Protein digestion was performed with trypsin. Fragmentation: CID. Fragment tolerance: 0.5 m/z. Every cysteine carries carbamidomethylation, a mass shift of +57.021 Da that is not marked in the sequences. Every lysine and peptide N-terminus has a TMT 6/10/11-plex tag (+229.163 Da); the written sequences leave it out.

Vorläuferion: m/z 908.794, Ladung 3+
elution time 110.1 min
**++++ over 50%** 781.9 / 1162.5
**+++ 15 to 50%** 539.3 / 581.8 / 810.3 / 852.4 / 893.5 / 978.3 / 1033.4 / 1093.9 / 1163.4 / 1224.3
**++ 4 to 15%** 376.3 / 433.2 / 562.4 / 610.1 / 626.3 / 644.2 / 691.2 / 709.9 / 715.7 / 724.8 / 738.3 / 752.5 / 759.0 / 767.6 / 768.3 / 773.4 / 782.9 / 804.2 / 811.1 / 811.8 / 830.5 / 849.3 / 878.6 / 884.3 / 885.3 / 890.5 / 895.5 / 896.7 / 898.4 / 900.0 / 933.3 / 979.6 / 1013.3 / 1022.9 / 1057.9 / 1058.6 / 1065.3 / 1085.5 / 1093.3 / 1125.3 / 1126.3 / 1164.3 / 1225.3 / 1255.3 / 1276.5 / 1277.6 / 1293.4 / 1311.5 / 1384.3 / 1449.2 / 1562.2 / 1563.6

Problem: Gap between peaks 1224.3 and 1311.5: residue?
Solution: The peaks are 87.2 apart, matching serine (S) with residue mass 87.0.

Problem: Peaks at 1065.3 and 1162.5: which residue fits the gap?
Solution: The observed gap, 97.2, agrees with the residue mass of proline (P), 97.1.

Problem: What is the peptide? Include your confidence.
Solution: GSMSSGLEFVSHNPPSEAAAPPVAR - almost certain

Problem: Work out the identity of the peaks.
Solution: 539.3 -> y5; 581.8 -> y12 2+; 610.1 -> y6; 715.7 -> b12-H2O 2+; 724.8 -> b12 2+; 781.9 -> b13 2+; 830.5 -> b14 2+; 849.3 -> b7; 978.3 -> b8; 1013.3 -> b18-H2O 2+; 1065.3 -> y11; 1093.9 -> b20 2+; 1125.3 -> b9; 1162.5 -> y12; 1163.4 -> y12 isotope; 1224.3 -> b10; 1225.3 -> b10 isotope; 1276.5 -> y13; 1277.6 -> y13 isotope; 1293.4 -> b11-H2O; 1311.5 -> b11

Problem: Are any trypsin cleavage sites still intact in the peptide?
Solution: None were missed.